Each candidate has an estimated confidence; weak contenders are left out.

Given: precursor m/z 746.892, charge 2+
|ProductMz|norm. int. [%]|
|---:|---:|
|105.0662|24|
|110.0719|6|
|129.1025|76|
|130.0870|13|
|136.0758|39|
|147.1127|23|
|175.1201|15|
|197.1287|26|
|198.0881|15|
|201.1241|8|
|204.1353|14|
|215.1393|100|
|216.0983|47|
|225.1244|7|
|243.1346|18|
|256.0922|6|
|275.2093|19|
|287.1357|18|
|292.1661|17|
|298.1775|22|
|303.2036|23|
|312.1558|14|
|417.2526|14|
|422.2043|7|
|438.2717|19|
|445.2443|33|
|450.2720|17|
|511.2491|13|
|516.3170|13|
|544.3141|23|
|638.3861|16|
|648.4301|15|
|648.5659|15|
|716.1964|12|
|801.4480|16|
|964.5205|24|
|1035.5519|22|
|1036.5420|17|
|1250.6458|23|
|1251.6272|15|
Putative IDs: {"EISQAYYTVYKK": "99%"}
PTMs: none; Formula: C70H105N15O21; Explained intensity: 63%; Backbone bonds with an ion: 8 of 11; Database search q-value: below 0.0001; Protein's organism: Mus musculus; Order not shown by the fragments: E1-I2, S3-Q4, T8-V9
Fragment assignments: 129.1025 y1-H2O; 130.0870 y1-NH3; 136.0758 imm. Y; 147.1127 y1; 198.0881 internal SQ-H2O; 201.1241 internal IS; 215.1393 a2; 216.0983 internal SQ; 225.1244 b2-H2O; 243.1346 b2; 275.2093 y2; 287.1357 internal SQA; 292.1661 internal YK; 312.1558 b3-H2O; 438.2717 y3; 511.2491 b5-H2O; 638.3861 y5; 801.4480 y6; 964.5205 y7; 1035.5519 y8; 1250.6458 y10

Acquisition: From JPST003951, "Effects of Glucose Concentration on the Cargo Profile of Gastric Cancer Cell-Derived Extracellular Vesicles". Sample source (organism): Mus musculus. Sample conditions: strain: GAN-KP gastric cancer cells; material: extracellular vesicles from conditioned medium. For digestion, trypsin was used. MS used: Q Exactive.